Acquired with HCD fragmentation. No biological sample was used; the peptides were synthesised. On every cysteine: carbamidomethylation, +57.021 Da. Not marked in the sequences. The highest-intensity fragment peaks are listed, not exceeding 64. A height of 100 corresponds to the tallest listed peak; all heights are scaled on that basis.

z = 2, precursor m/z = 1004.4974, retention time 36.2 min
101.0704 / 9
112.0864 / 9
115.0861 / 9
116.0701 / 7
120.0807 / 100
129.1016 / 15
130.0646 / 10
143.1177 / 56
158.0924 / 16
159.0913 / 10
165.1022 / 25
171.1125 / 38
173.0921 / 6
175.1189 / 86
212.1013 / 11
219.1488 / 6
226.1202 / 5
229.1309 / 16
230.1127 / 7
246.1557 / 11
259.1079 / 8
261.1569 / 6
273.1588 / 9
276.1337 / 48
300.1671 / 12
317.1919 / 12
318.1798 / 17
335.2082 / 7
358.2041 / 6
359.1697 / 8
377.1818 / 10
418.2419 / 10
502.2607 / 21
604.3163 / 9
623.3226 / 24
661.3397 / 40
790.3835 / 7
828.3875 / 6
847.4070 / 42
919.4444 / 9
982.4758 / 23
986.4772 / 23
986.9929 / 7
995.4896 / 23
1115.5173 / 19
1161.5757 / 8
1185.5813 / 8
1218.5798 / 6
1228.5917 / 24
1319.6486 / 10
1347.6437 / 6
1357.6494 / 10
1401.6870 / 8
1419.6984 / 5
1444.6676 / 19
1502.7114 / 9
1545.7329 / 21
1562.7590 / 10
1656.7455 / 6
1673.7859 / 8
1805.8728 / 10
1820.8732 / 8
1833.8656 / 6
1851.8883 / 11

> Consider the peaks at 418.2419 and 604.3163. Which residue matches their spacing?
gap=186.0744; residue=tryptophan (W); residue mass=186.0793

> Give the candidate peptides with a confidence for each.
AVFQTSELERGEGWTAAR (0.99)

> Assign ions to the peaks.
{"y1": 175.1189, "y2": 246.1557, "y3": 317.1919, "y4": 418.2419, "y5": 604.3163, "y6": 661.3397, "y7": 790.3835, "y8": 847.4070, "y9++": 502.2607, "y11++": 623.3226, "y14": 1562.7590, "y16++": 919.4444, "b2": 171.1125, "b3": 318.1798, "b10": 1161.5757, "b12": 1347.6437, "b17": 1833.8656, "y1-NH3": 158.0924, "y2-NH3": 229.1309, "y9-NH3": 986.4772, "y10-NH3": 1115.5173, "y11-NH3": 1228.5917, "y12-NH3": 1357.6494, "y13-NH3": 1444.6676, "y14-NH3": 1545.7329, "y16-NH3": 1820.8732, "b3-H2O": 300.1671, "b15-H2O": 1673.7859, "a2": 143.1177, "a12": 1319.6486, "a17": 1805.8728, "prec-H2O++": 995.4896, "internal TA": 173.0921, "internal QT-H2O": 212.1013, "internal QT": 230.1127, "internal FQ": 276.1337, "internal WTA": 359.1697, "internal FQT": 377.1818, "Q immonium": 101.0704, "R-NH3 immonium": 112.0864, "F immonium": 120.0807, "W immonium": 159.0913}

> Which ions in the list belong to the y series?
y1, y2, y3, y4, y5, y6, y7, y8, y9, y11, y14 and y16.

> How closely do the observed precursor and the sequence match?
The calculated m/z is 1004.4978, so the error is -0.4 ppm.